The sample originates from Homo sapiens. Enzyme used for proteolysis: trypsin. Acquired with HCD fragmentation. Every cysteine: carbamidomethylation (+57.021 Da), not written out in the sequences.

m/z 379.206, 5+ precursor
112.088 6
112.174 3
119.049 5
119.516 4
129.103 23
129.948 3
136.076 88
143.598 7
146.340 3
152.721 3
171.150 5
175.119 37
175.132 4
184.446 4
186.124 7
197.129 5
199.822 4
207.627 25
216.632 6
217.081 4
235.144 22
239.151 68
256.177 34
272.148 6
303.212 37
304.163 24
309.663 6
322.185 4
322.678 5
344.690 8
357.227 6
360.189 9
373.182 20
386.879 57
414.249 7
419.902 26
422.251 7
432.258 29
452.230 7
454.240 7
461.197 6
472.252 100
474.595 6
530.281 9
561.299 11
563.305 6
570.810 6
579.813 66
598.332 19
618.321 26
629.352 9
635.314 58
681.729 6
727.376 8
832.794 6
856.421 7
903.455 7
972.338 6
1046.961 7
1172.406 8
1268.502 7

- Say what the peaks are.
  175.119 y1, 303.212 y2, 432.258 y3, 216.632 y3++, 561.299 y4, 618.321 y5, 309.663 y5++, 360.189 y6++, 903.455 y8, 452.230 y8++, 530.281 y9++, 579.813 y10++, 386.879 y10+++, 629.352 y11++, 419.902 y11+++, 256.177 b2, 357.227 b3, 472.252 b4, 635.314 b5, 143.598 y2-NH3++, 414.249 y3-H2O, 207.627 y3-H2O++, 272.148 y4-H2O++, 570.810 y10-H2O++, 239.151 b2-NH3, 454.240 b4-H2O, 217.081 int. TD, 373.182 int. RTD, 112.088 Imm-R-NH3, 136.076 Imm-Y

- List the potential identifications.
  VRTDYVVRPSTGEEKR (near certain, 99%)